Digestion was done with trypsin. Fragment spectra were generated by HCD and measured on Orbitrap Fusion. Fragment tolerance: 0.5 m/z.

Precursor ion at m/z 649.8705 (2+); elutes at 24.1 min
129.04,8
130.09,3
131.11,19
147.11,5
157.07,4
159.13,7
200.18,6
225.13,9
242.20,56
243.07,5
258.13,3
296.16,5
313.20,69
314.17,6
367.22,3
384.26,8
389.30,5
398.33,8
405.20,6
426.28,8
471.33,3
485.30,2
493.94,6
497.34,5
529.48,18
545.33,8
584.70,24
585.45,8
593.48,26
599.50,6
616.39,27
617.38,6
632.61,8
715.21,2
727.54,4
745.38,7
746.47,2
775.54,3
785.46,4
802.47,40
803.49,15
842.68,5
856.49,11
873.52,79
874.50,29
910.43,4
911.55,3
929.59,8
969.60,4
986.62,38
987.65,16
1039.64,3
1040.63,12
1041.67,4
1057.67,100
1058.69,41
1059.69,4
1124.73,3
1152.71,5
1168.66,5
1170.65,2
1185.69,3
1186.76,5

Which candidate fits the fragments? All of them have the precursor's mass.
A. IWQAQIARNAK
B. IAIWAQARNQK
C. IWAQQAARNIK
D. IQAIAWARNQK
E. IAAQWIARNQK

The peptide is IQAIAWARNQK (D).

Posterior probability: 0.99
Peak assignments:
147.11: y1
389.30: y3
545.33: y4
616.39: y5
802.47: y6
873.52: y7
986.62: y8
493.94: y8++
1057.67: y9
529.48: y9++
1185.69: y10
593.48: y10++
242.20: b2
313.20: b3
426.28: b4
497.34: b5
910.43: b8
1152.71: b10
129.04: y1-H2O
258.13: y2-NH3
785.46: y6-NH3
856.49: y7-NH3
969.60: y8-NH3
1039.64: y9-H2O
1040.63: y9-NH3
1168.66: y10-NH3
225.13: b2-NH3
296.16: b3-NH3
398.33: a4
1124.73: a10
159.13: imm W
617.38: y5 M+1
803.49: y6 M+1
874.50: y7 M+1
987.65: y8 M+1
1041.67: y9-NH3 M+1
1058.69: y9 M+1